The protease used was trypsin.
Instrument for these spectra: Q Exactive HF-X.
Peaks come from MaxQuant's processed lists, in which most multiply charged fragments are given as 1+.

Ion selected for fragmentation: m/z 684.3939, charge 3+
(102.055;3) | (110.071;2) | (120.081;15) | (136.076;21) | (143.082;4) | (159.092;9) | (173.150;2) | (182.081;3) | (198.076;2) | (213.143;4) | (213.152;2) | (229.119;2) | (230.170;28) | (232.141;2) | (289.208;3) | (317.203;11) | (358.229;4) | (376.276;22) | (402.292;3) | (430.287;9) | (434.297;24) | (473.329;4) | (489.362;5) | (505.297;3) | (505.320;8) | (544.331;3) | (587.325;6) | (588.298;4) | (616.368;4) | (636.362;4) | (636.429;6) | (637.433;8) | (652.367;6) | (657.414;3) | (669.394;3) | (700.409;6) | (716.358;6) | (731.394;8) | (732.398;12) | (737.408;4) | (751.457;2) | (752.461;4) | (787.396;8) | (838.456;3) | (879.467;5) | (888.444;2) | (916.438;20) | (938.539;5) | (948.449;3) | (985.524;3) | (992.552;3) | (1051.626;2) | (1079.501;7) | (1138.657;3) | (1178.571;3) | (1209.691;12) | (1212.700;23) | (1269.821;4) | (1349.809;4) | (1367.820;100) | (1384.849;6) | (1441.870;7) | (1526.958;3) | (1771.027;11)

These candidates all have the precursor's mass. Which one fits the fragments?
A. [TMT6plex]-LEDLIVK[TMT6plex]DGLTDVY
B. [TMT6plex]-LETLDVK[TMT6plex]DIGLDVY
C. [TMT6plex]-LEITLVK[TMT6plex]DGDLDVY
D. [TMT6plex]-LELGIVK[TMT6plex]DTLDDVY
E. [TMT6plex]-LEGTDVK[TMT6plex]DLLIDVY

Option: A; peptide: [TMT6plex]-LEDLIVK[TMT6plex]DGLTDVY. The b and y ions that match come to 7 for A, 2 for B, 2 for C, 2 for D and 2 for E.

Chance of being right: 99%
Fragment annotation: imm(E) at 102.055; imm(Y) at 136.076; y1 at 182.081; tag ion at 230.170; b3 at 587.325; b4 at 700.409; b7 at 1269.821; b8-NH3 at 1367.820; b8 at 1384.849; b9 at 1441.870; b12 at 1771.027